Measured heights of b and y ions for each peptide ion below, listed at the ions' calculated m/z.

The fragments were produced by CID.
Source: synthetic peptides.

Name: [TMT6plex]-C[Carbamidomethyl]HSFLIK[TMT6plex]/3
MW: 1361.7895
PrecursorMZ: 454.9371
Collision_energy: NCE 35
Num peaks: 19
245.184 7 y2++
264.134 7 b2++
301.726 3 y3++
307.650 36 b3++
375.260 7 y4++
376.276 73 y1
381.184 91 b4++
390.201 2 b1
418.776 3 y5++
437.726 68 b5++
489.360 100 y2
494.268 24 b6++
527.260 18 b2
602.444 57 y3
614.292 9 b3
749.512 10 y4
761.360 6 b4
836.544 1 y5
874.444 3 b5

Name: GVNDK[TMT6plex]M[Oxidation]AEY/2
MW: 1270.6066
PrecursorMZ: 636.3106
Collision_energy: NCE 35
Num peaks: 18
271.140 3 b3
311.124 4 y2
382.161 5 y3
386.167 6 b4
443.731 2 y5++
445.734 4 b6++
481.252 11 b7++
501.244 9 y6++
529.196 13 y4
545.774 100 b8++
558.266 51 y7++
607.800 5 y8++
743.425 17 b5
886.454 6 y5
890.460 16 b6
961.497 28 b7
1001.481 6 y6
1115.524 3 y7

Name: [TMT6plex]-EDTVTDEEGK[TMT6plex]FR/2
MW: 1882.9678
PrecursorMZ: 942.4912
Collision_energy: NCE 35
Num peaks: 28
322.187 2 y2
359.213 7 b1
474.240 52 b2
497.780 6 y6++
575.287 16 b3
605.817 3 y8++
655.351 2 y9++
674.356 13 b4
679.445 4 y3
705.875 40 y10++
736.467 42 y4
763.388 22 y11++
775.404 5 b5
781.901 7 b10++
855.435 15 b11++
865.509 30 y5
890.430 100 b6
994.552 93 y6
1019.473 16 b7
1109.579 9 y7
1148.516 23 b8
1205.537 2 b9
1210.627 22 y8
1309.695 9 y9
1410.743 43 y10
1525.770 7 y11
1562.795 3 b10
1709.863 9 b11

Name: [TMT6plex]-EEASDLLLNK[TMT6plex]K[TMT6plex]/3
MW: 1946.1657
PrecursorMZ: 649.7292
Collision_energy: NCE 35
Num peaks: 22
359.213 8 b1
367.270 6 y2++
376.276 12 y1
424.292 11 y3++
480.834 16 y4++
488.255 14 b2
537.376 8 y5++
559.292 7 b3
593.918 100 y6++
694.948 7 y8++
730.466 16 y9++
733.534 6 y2
761.352 60 b5
786.456 20 b10++
794.987 28 y10++
847.577 16 y3
874.436 15 b6
960.661 9 y4
987.520 14 b7
1073.745 2 y5
1100.604 6 b8
1214.647 2 b9

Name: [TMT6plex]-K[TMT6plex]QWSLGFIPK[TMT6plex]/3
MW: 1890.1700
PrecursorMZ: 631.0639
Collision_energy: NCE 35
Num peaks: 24
237.168 2 y2++
294.218 1 b1++
358.247 5 b2++
376.276 10 y1
451.287 12 b3++
473.328 96 y2
494.803 22 b4++
495.813 14 y7++
551.345 28 b5++
579.855 36 b6++
586.413 10 y3
587.428 5 b1
588.853 1 y8++
653.390 100 b7++
709.932 84 b8++
715.487 1 b2
733.481 5 y4
790.502 17 y5
903.586 5 y6
988.598 1 b4
990.619 4 y7
1158.703 1 b6
1305.772 4 b7
1418.856 5 b8

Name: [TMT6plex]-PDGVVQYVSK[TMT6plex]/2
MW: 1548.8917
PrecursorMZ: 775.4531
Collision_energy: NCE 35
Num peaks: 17
376.276 16 y1
442.250 91 b2
463.308 34 y2
499.271 14 b3
562.376 20 y3
598.340 34 b4
697.408 33 b5
725.440 31 y4
825.467 27 b6
853.498 26 y5
952.567 39 y6
988.530 21 b7
1051.635 5 y7
1087.599 22 b8
1108.656 100 y8
1174.631 8 b9
1223.683 4 y9

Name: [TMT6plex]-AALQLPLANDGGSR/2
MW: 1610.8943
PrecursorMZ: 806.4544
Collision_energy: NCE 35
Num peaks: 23
301.207 15 b1
372.244 21 b2
376.194 68 y4
485.328 27 b3
491.221 4 y5
605.264 4 y6
613.387 86 b4
676.301 7 y7
726.471 84 b5
789.385 4 y8
823.524 2 b6
886.438 100 y9
936.608 12 b7
999.522 36 y10
1007.645 12 b8
1121.688 6 b9
1127.580 19 y11
1236.715 58 b10
1240.664 20 y12
1293.736 2 b11
1311.702 17 y13
1350.758 1 b12
1437.790 2 b13

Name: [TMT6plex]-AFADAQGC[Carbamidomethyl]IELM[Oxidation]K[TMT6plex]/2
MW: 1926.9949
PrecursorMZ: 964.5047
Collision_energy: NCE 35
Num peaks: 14
376.276 8 y1
448.276 8 b2
519.313 8 b3
634.340 100 b4
636.395 8 y3
705.377 17 b5
833.435 25 b6
890.457 8 b7
1050.488 8 b8
1095.574 17 y7
1163.572 8 b9
1292.614 25 b10
1294.670 42 y9
1405.698 8 b11

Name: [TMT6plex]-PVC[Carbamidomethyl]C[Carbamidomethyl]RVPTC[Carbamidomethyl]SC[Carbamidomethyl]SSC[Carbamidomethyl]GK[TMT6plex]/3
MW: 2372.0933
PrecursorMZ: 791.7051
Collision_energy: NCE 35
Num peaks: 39
327.223 3 b1
376.276 50 y1
426.291 34 b2
433.297 41 y2
451.731 56 b5++
464.215 6 y6++
501.265 12 b6++
507.731 6 y7++
549.791 6 b7++
586.322 38 b3
587.746 9 y8++
593.328 47 y3
600.315 19 b8++
638.270 9 y9++
680.360 81 y4
686.796 47 y10++
723.846 44 b10++
736.331 25 y11++
746.353 50 b4
767.392 81 y5
803.862 9 b11++
814.381 19 y12++
847.378 25 b12++
890.894 28 b13++
894.397 50 y13++
902.454 19 b5
927.423 28 y6
970.909 12 b14++
974.412 100 y14++
999.420 22 b15++
1001.522 31 b6
1014.455 44 y7
1023.946 47 y15++
1174.485 19 y8
1199.623 6 b8
1275.533 6 y9
1372.586 59 y10
1471.654 16 y11
1693.748 3 b12

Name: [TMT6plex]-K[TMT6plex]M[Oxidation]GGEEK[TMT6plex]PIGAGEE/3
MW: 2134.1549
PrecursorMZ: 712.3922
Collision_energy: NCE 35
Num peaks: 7
553.799 67 b6++
579.814 67 y9++
672.320 100 y7
701.357 33 y12++
732.428 100 b7++
837.497 33 b9++
1029.578 33 y8